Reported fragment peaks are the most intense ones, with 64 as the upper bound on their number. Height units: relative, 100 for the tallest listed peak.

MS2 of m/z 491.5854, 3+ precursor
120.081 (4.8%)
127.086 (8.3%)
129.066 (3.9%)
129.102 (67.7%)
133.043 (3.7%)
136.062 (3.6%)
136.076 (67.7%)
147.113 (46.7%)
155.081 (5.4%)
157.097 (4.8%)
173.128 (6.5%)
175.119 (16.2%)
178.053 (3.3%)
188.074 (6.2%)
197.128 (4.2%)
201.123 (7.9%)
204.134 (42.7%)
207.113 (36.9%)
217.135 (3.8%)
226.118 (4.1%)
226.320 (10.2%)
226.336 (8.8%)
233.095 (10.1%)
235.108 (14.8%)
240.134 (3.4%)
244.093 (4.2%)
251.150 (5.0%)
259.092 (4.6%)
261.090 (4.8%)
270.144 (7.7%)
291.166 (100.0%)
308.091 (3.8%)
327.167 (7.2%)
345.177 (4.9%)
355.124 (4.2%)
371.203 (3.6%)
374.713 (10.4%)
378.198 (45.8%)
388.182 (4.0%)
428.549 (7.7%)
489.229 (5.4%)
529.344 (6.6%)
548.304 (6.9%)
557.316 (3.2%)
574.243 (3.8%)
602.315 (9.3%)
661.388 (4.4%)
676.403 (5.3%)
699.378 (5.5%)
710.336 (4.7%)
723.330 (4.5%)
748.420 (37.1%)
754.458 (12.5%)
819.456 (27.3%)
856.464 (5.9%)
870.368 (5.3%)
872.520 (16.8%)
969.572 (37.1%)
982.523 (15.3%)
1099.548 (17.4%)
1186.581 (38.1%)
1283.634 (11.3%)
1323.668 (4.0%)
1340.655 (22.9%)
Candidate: MEENPPVKGSLSGK 99%
PTMs: none | Formula: C62H105N17O22S | Mass error: +0.2 ppm | Bond coverage: 8 of 13 | Protein's organism: Rattus norvegicus | Stretches of unproven order: M1-E2, E3-N4, P6-V7, G9-L11
What each peak is:
129.102 y1-18
147.113 y1
204.134 y2
233.095 a2
261.090 b2
291.166 y3
345.177 int GSLS
548.304 y6
676.403 y7
872.520 y9
969.572 y10
Likely co-fragmented peptide: MGPSGGEGIEPERR, 3+, precursor 491.24. Ions: y1 175.119, y4 557.316, y7 856.464, y10 1099.548, y11 1186.581, y12 1283.634, y13 1340.655

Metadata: Organism of origin: Rattus norvegicus. The study asks how androgen deprivation by orchiectomy changes the visual cortex proteome of male Brown Norway rats. It also tests whether brain-targeted estradiol delivery from DHED prodrug eye drops reverses these changes. The discovery comparison is intact (naive) versus orchiectomized rats, n=5 each; a second set compares orchiectomized rats given DHED or vehicle eye drops for 21 days. Experimental condition: strain: Brown Norway; material: visual cortex. Enzyme used for proteolysis: trypsin. Acquired on Orbitrap Exploris 480.